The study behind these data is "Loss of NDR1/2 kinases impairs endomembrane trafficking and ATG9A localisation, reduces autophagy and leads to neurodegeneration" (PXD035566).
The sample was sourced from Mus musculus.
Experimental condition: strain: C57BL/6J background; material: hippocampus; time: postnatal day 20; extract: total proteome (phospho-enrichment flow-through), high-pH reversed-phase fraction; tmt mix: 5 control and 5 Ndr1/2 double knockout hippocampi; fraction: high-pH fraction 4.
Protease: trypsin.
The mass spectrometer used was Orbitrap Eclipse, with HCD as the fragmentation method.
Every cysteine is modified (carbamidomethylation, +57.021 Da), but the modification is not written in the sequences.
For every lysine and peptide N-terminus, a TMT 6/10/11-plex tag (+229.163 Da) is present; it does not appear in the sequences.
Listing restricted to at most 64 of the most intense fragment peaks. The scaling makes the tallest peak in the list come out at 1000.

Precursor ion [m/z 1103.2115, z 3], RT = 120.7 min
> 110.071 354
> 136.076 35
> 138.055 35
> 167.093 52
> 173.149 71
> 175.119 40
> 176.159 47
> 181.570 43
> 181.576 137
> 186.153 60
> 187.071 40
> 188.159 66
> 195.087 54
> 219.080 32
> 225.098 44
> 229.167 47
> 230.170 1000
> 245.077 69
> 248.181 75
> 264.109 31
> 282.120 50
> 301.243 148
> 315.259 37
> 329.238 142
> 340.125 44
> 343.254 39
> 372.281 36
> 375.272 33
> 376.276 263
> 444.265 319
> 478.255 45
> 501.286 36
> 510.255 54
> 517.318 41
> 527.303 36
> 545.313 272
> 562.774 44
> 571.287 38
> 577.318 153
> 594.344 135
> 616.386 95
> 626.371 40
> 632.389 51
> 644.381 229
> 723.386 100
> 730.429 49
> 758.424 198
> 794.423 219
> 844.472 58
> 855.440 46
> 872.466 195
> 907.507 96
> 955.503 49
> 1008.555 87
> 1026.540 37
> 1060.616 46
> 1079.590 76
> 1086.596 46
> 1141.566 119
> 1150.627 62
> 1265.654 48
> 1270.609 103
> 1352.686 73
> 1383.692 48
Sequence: VDTVNNM[Oxidation]ADELINSGHSDAATIAEW[Dioxidation]K (90%)
Mods: oxidation on M7 and dioxidation on W25 | Molecular formula: C134[13C]8H225N35[15N]2O51S | Theoretical neutral mass: 3306.6080 Da | Share of listed intensity explained: 82% | Bond coverage: 16 of 25 | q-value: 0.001 | Measured neutral mass: 3306.613 Da
Matched peaks:
> 110.071 354 [Imm-H]
> 136.076 35 [none]
> 138.055 35 [none]
> 167.093 52 [internal GH-CO]
> 173.149 71 [none]
> 175.119 40 [none]
> 176.159 47 [none]
> 181.570 43 [none]
> 181.576 137 [none]
> 186.153 60 [none]
> 187.071 40 [internal AD]
> 188.159 66 [none]
> 195.087 54 [internal GH]
> 219.080 32 [internal M[Oxidation]A]
> 225.098 44 [internal HS]
> 229.167 47 [none]
> 230.170 1000 [intact tag]
> 245.077 69 [internal DE]
> 248.181 75 [none]
> 264.109 31 [internal SGH-H2O]
> 282.120 50 [internal SGH]
> 301.243 148 [a1]
> 315.259 37 [none]
> 329.238 142 [b1]
> 340.125 44 [internal HSD]
> 343.254 39 [none]
> 372.281 36 [none]
> 375.272 33 [none]
> 376.276 263 [y1]
> 444.265 319 [b2]
> 478.255 45 [none]
> 501.286 36 [none]
> 510.255 54 [none]
> 517.318 41 [a3]
> 527.303 36 [b3-H2O]
> 545.313 272 [b3]
> 562.774 44 [none]
> 571.287 38 [none]
> 577.318 153 [y2-NH3]
> 594.344 135 [y2]
> 616.386 95 [a4]
> 626.371 40 [b4-H2O]
> 632.389 51 [none]
> 644.381 229 [b4]
> 723.386 100 [y3]
> 730.429 49 [a5]
> 758.424 198 [b5]
> 794.423 219 [y4]
> 844.472 58 [a6]
> 855.440 46 [b6-NH3]
> 872.466 195 [b6]
> 907.507 96 [y5]
> 955.503 49 [b7-CH4SO]
> 1008.555 87 [y6]
> 1026.540 37 [b8-CH4SO]
> 1060.616 46 [none]
> 1079.590 76 [y7]
> 1086.596 46 [none]
> 1141.566 119 [b9-CH4SO]
> 1150.627 62 [y8]
> 1265.654 48 [y9]
> 1270.609 103 [b10-CH4SO]
> 1352.686 73 [y10]
> 1383.692 48 [b11-CH4SO]